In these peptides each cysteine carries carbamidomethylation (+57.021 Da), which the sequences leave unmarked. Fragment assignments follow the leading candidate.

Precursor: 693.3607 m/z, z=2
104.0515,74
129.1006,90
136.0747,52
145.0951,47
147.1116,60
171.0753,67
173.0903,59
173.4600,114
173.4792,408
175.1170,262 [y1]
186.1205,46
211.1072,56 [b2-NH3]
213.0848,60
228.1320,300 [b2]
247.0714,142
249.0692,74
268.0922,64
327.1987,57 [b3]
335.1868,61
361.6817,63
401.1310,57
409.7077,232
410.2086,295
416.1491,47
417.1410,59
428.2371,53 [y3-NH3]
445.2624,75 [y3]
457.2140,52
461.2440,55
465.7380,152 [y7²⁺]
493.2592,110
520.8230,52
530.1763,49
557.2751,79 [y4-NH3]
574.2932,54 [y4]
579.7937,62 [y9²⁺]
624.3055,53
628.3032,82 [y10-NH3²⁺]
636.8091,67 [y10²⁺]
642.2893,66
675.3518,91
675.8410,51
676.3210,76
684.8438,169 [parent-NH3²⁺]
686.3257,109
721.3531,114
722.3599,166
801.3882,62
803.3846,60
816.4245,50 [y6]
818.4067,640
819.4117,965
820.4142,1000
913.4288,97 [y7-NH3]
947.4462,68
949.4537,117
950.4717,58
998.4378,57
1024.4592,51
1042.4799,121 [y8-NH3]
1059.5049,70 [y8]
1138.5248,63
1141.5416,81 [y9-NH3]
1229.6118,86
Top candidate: INVENIEENRR
Estimated confidence: 99%
Modifications: none | Precursor error: +0.7 ppm | Intensity explained: 23% | Protein: Fructose-bisphosphate aldolase B (H4Q32_021293, A0ABQ8M3J7) | Species: Labeo rohita | Order not fixed by the main ion series: I6-E7, N9-R10

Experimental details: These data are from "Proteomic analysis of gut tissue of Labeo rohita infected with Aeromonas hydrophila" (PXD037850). The biological source of the sample is Labeo rohita. Sample conditions: material: intestine tissue; treatment: vehicle (PBS injection); time: 48 hours post infection. Digestion: trypsin. Fragmentation by HCD; spectra measured on Orbitrap Fusion.